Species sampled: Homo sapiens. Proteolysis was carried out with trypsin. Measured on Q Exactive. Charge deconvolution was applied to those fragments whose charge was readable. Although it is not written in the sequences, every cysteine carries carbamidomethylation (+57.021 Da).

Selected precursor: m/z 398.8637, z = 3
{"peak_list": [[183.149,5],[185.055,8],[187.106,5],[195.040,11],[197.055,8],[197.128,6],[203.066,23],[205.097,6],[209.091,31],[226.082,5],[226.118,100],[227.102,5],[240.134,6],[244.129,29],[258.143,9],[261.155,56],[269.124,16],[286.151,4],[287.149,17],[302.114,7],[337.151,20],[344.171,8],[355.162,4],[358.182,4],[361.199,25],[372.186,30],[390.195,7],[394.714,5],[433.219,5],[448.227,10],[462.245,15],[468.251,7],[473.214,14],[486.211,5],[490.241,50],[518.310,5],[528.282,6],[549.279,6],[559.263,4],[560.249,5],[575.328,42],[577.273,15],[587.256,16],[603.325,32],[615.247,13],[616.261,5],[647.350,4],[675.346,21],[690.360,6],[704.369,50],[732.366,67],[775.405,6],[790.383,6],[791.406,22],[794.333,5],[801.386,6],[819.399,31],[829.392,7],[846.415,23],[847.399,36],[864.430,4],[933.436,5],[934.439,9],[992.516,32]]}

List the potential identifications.
  DSGFREIENK [near certain]

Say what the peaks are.
185.055 b2-H2O+, 203.066 b2+, 244.129 y2-NH3+, 261.155 y2+, 372.186 y3-H2O+, 390.195 y3+, 394.714 y6++, 468.251 y7++, 992.516 y8+

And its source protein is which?
Polymeric immunoglobulin receptor (PIGR, P01833), residues 588 to 597.

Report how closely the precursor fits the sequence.
Calc. m/z 398.8632, error +1.3 ppm.